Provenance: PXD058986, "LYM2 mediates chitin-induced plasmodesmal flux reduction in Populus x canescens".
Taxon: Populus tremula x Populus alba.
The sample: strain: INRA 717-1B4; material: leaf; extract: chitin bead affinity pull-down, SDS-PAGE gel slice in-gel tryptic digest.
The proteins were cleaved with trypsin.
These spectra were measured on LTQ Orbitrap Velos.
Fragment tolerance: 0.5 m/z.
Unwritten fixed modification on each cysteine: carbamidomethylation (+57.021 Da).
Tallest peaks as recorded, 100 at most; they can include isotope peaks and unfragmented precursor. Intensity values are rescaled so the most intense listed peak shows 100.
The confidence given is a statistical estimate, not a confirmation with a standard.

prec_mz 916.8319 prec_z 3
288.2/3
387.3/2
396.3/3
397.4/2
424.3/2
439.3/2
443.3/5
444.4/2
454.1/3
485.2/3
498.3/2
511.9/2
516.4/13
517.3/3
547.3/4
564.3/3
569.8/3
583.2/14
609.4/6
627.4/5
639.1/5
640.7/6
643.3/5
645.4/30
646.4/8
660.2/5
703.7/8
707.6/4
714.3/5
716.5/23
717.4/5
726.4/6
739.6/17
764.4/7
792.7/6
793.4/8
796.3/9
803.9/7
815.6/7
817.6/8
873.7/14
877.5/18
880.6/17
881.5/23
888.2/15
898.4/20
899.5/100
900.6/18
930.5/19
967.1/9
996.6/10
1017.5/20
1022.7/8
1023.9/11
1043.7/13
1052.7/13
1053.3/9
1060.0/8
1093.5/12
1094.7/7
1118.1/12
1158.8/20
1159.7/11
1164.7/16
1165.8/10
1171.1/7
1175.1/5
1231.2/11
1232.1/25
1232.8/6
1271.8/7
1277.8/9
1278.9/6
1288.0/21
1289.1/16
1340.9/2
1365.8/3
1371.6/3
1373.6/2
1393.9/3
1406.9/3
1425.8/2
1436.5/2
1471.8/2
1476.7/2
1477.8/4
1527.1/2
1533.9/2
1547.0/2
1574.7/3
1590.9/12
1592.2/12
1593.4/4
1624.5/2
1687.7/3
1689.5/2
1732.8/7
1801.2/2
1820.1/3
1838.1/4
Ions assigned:
mz,ion
288.2,y2
387.3,y3
396.3,b4
498.3,y4-H2O
516.4,y4
517.3,y4 isotope
609.4,a6
627.4,y5-H2O
645.4,y5
646.4,y5 isotope
716.5,y6
717.4,y6 isotope
739.6,b15++
796.3,b16++
815.6,y7
881.5,a9
930.5,y8
1017.5,b20++
1022.7,b10
1043.7,y9
1052.7,b21++
1093.5,b11
1158.8,y10
1159.7,y10 isotope
1164.7,b12
1165.8,b12 isotope
1231.2,b24++
1271.8,y11
1277.8,b13
1288.0,b25++
1406.9,b14
1471.8,y13
1477.8,b15
1590.9,b16
Proposed sequence: GPIQIQSNALAALEAIDLDVAEEVLR - confident, 99%
PTMs: none; Calculated mass: 2747.4705 Da; Backbone bonds with an ion: 17 of 25; Measured neutral mass: 2747.474 Da